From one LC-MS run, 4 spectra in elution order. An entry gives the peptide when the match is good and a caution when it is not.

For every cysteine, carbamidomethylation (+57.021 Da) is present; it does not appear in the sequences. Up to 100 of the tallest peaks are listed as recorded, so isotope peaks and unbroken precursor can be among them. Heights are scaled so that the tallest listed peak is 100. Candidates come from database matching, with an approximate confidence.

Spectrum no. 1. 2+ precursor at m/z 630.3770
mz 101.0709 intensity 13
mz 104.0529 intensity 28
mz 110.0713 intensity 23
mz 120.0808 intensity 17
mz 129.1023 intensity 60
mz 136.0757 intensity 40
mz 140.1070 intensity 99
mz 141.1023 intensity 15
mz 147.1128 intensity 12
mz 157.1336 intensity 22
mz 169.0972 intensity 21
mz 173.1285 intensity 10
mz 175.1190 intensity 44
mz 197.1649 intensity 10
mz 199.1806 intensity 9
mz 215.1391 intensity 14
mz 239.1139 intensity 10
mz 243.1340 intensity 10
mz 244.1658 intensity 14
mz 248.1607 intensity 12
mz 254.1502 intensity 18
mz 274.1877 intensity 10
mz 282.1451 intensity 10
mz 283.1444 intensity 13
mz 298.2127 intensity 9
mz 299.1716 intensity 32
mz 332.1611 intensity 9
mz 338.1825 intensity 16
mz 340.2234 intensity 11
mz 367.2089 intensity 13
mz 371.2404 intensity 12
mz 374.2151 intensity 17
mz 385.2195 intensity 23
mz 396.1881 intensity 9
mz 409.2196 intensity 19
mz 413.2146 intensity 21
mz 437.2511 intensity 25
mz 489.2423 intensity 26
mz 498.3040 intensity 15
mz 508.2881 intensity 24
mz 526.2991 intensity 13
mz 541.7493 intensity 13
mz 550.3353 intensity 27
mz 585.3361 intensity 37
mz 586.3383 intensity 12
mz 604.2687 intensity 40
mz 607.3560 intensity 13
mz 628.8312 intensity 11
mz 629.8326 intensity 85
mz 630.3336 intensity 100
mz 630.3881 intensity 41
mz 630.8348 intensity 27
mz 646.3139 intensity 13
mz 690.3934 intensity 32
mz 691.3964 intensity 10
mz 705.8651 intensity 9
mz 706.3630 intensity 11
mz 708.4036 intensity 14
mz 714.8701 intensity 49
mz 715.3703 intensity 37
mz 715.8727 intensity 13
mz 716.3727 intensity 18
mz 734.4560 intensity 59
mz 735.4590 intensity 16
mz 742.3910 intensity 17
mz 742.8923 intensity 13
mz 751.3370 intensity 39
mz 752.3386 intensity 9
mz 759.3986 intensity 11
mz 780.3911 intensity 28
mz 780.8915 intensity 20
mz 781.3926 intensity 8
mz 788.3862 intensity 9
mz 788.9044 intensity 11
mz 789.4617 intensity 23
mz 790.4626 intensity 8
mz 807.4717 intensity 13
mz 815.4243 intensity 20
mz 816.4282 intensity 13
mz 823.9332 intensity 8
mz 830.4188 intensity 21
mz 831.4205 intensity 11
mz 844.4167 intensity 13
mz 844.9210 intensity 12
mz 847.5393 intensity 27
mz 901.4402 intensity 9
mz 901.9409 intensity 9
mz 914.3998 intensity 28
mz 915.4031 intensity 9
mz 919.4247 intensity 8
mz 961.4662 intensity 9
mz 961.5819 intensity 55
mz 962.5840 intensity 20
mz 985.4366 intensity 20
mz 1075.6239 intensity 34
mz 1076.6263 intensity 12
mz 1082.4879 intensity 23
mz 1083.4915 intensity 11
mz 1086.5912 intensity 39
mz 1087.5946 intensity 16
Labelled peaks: 136.0757 is Y immonium; 157.1336 is a1; 175.1190 is y1; 274.1877 is y2; 282.1451 is b2-17; 299.1716 is b2; 385.2195 is a3; 396.1881 is b3-17; 413.2146 is b3; 437.2511 is y3; 498.3040 is a4; 508.2881 is b4-18; 526.2991 is b4; 550.3353 is y4; 734.4560 is y5; 735.4590 is y5 M+1; 847.5393 is y6; 961.5819 is y7; 962.5840 is y7 M+1; 1075.6239 is y8; 1076.6263 is y8 M+1
Best hit: K(prop)NNIK(prop)LYVR (confidence 0.80); else (prop)-KNNIK(prop)LYVR (confidence 0.10)

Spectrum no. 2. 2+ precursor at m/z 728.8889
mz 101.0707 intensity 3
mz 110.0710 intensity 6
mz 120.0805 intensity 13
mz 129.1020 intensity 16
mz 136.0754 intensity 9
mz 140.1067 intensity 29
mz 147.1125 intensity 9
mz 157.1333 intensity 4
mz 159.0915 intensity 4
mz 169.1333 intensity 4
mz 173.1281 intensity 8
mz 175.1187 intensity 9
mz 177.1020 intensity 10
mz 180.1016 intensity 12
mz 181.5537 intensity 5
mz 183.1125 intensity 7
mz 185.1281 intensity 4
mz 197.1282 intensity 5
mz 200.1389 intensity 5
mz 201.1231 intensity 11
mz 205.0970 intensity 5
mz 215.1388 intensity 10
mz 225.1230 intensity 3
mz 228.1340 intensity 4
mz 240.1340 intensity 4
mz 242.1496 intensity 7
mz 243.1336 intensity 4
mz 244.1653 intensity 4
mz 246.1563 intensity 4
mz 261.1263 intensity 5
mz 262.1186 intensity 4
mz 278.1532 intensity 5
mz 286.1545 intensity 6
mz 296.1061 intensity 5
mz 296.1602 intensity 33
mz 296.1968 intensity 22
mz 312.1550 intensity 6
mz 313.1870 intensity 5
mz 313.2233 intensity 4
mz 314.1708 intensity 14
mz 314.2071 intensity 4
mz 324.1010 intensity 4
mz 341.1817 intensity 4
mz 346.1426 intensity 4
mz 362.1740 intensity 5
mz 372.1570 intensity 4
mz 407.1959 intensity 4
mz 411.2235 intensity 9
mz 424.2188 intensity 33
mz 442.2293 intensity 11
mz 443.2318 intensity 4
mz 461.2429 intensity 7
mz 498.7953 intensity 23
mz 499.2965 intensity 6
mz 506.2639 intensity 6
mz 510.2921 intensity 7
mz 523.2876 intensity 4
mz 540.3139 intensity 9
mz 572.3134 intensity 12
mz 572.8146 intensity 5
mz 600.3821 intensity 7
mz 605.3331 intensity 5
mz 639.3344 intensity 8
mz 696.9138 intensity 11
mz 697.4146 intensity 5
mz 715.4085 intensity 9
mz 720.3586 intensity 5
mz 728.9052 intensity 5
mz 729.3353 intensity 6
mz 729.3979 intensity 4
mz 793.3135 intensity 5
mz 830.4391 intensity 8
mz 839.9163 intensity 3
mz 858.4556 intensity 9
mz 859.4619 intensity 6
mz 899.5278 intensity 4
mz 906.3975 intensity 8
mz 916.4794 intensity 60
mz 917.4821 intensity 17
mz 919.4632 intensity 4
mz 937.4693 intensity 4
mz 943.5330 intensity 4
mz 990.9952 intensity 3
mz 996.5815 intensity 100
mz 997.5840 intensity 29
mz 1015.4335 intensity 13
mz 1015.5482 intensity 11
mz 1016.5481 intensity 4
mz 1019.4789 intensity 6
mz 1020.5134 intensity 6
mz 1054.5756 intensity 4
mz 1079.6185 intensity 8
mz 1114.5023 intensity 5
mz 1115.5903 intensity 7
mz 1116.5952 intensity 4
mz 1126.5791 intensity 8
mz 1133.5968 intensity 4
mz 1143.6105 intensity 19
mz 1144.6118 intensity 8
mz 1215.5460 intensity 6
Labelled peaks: 101.0707 is Q immonium; 129.1020 is y1-18; 147.1125 is y1; 261.1263 is y2-17; 278.1532 is y2; 296.1602 is b2-18; 296.1968 is int VPV; 312.1550 is int PVD; 314.1708 is b2; 407.1959 is y3; 411.2235 is int VPVD; 424.2188 is b3-18; 442.2293 is b3; 443.2318 is b3 M+1; 506.2639 is y4; 510.2921 is int PVDVV; 523.2876 is b4-18; 605.3331 is y5; 639.3344 is int PVDVVE; 720.3586 is y6; 916.4794 is y8; 917.4821 is y8 M+1; 1015.5482 is y9; 1016.5481 is y9 M+1; 1126.5791 is y10-17; 1143.6105 is y10; 1144.6118 is y10 M+1
Best hit: EK(prop)QVPVDVVEMK (confidence 0.90)
Modifications: propionylation on K2
Monoisotopic mass: 1455.7643 Da
Error: -0.7 ppm
Intensity explained: 36%
Backbone bonds with an ion: 9 of 11
Protein match: Eukaryotic translation initiation factor 3 subunit B (EIF3B, P55884)

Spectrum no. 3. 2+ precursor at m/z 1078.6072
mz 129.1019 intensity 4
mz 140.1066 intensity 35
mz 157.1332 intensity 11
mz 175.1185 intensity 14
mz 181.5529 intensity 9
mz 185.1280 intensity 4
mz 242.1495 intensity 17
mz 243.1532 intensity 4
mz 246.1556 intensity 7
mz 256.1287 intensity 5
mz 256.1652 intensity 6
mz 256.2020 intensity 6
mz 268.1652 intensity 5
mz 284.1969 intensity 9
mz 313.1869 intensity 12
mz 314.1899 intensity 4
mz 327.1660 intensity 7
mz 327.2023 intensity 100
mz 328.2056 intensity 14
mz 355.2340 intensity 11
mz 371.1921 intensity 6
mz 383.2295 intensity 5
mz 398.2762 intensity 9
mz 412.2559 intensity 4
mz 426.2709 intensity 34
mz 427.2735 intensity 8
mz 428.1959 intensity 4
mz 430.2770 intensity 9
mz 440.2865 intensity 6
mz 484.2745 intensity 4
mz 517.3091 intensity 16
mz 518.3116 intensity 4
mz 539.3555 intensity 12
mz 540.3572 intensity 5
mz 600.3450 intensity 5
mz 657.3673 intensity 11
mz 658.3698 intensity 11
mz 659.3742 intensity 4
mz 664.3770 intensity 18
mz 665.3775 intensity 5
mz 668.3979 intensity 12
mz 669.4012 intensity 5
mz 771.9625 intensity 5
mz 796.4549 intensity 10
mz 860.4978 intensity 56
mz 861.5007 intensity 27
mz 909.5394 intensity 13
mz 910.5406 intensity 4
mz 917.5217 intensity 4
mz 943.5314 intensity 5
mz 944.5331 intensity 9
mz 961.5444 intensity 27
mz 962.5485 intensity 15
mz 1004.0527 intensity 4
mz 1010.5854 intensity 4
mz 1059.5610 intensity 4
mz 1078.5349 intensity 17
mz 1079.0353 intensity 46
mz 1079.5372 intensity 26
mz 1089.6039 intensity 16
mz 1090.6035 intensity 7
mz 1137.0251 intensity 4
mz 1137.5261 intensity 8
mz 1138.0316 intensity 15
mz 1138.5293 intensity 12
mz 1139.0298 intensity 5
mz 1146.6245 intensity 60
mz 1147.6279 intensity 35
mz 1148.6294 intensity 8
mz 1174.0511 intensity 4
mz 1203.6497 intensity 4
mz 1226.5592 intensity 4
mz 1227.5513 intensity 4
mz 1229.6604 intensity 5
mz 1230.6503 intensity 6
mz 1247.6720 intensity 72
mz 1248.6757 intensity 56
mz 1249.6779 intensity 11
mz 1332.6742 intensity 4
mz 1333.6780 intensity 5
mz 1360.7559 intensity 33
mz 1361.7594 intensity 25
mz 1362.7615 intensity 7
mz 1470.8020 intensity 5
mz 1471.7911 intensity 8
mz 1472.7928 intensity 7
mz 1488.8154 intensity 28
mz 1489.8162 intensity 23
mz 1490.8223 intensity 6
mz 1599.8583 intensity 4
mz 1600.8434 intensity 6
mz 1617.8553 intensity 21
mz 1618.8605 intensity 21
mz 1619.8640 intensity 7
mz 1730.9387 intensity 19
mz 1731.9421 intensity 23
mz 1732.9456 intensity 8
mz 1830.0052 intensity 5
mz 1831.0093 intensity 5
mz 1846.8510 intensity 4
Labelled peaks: 175.1185 is y1; 242.1495 is int QL; 243.1532 is int QL M+1; 246.1556 is y2; 256.1652 is int AK(prop); 256.2020 is int K(prop)V-28; 284.1969 is int K(prop)V; 327.1660 is int QTP; 327.2023 is b3; 328.2056 is b3 M+1; 355.2340 is int AK(prop)V; 371.1921 is int LEQ; 398.2762 is a4; 426.2709 is b4; 427.2735 is b4 M+1; 430.2770 is y3; 484.2745 is int LEQL; 517.3091 is y4; 518.3116 is y4 M+1; 539.3555 is b5; 540.3572 is b5 M+1; 664.3770 is y5; 665.3775 is y5 M+1; 668.3979 is b6; 669.4012 is b6 M+1; 796.4549 is b7; 860.4978 is y7; 861.5007 is y7 M+1; 909.5394 is b8; 910.5406 is b8 M+1; 943.5314 is y8-18; 961.5444 is y8; 962.5485 is y8 M+1; 1010.5854 is b9; 1089.6039 is y9; 1090.6035 is y9 M+1; 1146.6245 is y10; 1147.6279 is y10 M+1; 1148.6294 is y10 M+2; 1229.6604 is y11-18; 1230.6503 is y11-17; 1247.6720 is y11; 1248.6757 is y11 M+1; 1249.6779 is y11 M+2; 1360.7559 is y12; 1361.7594 is y12 M+1; 1362.7615 is y12 M+2; 1470.8020 is y13-18; 1471.7911 is y13-17; 1472.7928 is y13-17 M+1; 1488.8154 is y13; 1489.8162 is y13 M+1; 1490.8223 is y13 M+2; 1599.8583 is y14-18; 1600.8434 is y14-17; 1617.8553 is y14; 1618.8605 is y14 M+1; 1619.8640 is y14 M+2; 1730.9387 is y15; 1731.9421 is y15 M+1; 1732.9456 is y15 M+2; 1830.0052 is y16; 1831.0093 is y16 M+1
Best hit: AAK(prop)VLEQLTGQTPVFSK(prop)AR (confidence 0.90)
Modifications: propionylation on K3 and propionylation on K17
Monoisotopic mass: 2155.2001 Da
Error: -0.1 ppm
Intensity explained: 76%
Backbone bonds with an ion: 15 of 18
Protein match: Large ribosomal subunit protein uL5 (RPL11, P62913)

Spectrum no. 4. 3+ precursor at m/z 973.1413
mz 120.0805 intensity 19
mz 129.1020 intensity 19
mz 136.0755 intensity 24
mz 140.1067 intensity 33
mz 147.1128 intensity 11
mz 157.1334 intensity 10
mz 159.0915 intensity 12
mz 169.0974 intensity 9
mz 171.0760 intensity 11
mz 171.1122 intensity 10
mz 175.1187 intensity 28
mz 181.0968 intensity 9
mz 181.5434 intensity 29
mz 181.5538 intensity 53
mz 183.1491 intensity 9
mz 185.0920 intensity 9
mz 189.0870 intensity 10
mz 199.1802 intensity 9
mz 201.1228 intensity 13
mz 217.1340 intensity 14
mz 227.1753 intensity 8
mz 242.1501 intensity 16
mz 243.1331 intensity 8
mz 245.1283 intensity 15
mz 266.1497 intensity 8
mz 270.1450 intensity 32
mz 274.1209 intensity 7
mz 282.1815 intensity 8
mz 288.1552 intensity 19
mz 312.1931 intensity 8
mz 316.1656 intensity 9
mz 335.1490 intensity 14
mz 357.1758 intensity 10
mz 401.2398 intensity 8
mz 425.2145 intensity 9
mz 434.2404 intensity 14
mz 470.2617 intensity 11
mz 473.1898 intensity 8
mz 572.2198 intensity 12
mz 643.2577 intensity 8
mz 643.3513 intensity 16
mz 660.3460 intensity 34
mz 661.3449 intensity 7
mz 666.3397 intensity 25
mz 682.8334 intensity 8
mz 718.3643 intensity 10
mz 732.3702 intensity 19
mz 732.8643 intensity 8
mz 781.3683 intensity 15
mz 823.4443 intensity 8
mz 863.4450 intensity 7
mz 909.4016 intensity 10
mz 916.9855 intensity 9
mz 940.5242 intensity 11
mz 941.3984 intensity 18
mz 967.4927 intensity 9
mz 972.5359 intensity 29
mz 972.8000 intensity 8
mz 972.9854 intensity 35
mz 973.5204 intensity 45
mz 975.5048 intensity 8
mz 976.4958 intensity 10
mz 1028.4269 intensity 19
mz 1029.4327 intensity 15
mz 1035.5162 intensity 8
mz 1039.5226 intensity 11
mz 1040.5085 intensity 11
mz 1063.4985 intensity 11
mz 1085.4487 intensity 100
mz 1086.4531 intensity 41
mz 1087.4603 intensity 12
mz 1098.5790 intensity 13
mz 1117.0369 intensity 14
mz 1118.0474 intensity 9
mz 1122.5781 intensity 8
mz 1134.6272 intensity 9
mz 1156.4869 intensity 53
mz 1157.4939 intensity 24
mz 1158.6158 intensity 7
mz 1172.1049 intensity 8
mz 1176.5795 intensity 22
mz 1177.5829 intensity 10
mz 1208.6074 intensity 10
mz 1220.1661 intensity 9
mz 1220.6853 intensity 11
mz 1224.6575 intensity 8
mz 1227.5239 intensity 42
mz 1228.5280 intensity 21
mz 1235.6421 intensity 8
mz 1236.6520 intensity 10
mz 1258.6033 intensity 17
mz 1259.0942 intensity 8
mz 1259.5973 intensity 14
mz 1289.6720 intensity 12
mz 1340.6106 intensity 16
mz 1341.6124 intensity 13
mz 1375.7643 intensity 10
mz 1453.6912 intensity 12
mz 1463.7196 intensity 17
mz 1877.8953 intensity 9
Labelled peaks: 120.0805 is F immonium; 159.0915 is W immonium; 171.0760 is b2-18; 175.1187 is y1; 189.0870 is b2; 199.1802 is int LL-28; 201.1228 is int TV; 227.1753 is int LL; 270.1450 is b3-18; 288.1552 is b3; 335.1490 is y2; 401.2398 is b4; 425.2145 is int PNNV; 470.2617 is b5-18; 666.3397 is y4; 682.8334 is b12^2; 732.3702 is b13^2; 781.3683 is y5; 941.3984 is y6; 1028.4269 is y7; 1029.4327 is y7 M+1; 1039.5226 is b9; 1085.4487 is y8; 1086.4531 is y8 M+1; 1087.4603 is y8 M+2; 1117.0369 is b21-18^2; 1156.4869 is y9; 1157.4939 is y9 M+1; 1227.5239 is y10; 1228.5280 is y10 M+1; 1258.6033 is y21^2; 1259.0942 is y21^2 M+1; 1259.5973 is y21^2 M+2; 1340.6106 is y11; 1341.6124 is y11 M+1; 1453.6912 is y12; 1463.7196 is b13; 1877.8953 is y16
Best hit: STVLSLDWHPNNVLLAAGSCDFK(prop)CR picked at isotope +1 (confidence 0.90)
Modifications: propionylation on K23
Monoisotopic mass: 2915.4058 Da
Intensity explained: 47%
Backbone bonds with an ion: 16 of 24

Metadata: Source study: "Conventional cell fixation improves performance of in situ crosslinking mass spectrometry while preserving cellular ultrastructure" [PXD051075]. Species in the dataset: Escherichia coli and Homo sapiens. Cleaved with trypsin. Run on Orbitrap Eclipse, fragmented with HCD.